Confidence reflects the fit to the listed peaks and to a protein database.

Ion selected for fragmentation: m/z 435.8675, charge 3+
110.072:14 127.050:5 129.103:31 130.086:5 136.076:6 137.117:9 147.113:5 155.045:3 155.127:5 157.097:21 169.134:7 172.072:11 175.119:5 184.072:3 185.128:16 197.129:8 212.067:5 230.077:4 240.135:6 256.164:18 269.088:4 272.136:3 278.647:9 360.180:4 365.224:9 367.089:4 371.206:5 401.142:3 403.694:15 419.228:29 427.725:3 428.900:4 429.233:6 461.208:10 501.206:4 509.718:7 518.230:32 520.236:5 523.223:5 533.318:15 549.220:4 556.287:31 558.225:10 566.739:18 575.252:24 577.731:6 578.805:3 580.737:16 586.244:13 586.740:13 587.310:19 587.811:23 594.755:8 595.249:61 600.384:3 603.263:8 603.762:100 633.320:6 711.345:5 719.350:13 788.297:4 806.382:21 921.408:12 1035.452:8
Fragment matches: 185.128 y1 +R[+10.0083], 256.164 y2 +A, 419.228 y3 +Y, 556.287 y4 +H, 278.647 y4(2+), 719.350 y5 +Y, 360.180 y5(2+), 806.382 y6 +S, 403.694 y6(2+), 921.408 y7 +D, 461.208 y7(2+), 1035.452 y8 +N, 518.230 y8(2+), 575.252 y9(2+) +N, 603.762 y10(2+) +G, 157.097 b2 +VG, 509.718 y8-17(2+), 566.739 y9-17(2+), 594.755 y10-18(2+), 595.249 y10-17(2+), 129.103 a2, 172.072 int. GN, 230.077 int. ND, 401.142 int. GNND, 110.072 imm. H, 136.076 imm. Y
Sequences that fit:
1. VGNNDSYHYAR[+10.0083] | 99%
Formula: C49[13C]6H78N14[15N]4O19
Precursor mass error: +2.6 ppm
Matched intensity: 66%
Cleavages seen: 10 of 10
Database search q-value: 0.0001
Order not shown by the fragments: none

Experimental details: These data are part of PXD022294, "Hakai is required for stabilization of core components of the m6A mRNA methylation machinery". Origin (species): Drosophila melanogaster. Sample details: strain: S2R+; material: cells; silac mix: Hakai knockdown (heavy) vs lacZ control knockdown (light), forward. Digestion enzyme: trypsin. Recorded with HCD fragmentation (instrument: Q Exactive Plus).